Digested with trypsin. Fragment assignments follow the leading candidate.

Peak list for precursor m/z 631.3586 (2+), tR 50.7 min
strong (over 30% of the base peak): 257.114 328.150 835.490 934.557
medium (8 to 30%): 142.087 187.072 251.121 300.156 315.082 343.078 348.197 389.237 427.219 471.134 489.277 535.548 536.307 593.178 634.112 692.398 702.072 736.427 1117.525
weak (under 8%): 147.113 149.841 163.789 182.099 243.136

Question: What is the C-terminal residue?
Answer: Lysine, i.e. K.

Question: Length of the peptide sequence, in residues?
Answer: The peptide has 11 residues.

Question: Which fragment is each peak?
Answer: 147.113 (y1 +K), 389.237 (y3 +LE), 536.307 (y4 +F), 736.427 (y6 +TV), 835.490 (y7 +V), 934.557 (y8 +V), 142.087 (b1 +(+42.01)-V), 257.114 (b2 +D), 328.150 (b3 +A), 427.219 (b4 +V), 300.156 (a3), 187.072 (internal DA), 243.136 (internal LE)

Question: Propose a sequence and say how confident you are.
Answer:
1. (+42.01)-VDAVVTVFLEK	very high, 99%

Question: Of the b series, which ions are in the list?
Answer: b1, b2, b3 and b4.

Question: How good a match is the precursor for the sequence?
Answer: The error is +4.8 ppm relative to the theoretical m/z of 631.3556.

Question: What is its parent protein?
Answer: Disease resistance RPP13-like protein 4 (RPP13L4, Q38834), residues 2 to 12 (other genes whose proteins hold it: 3).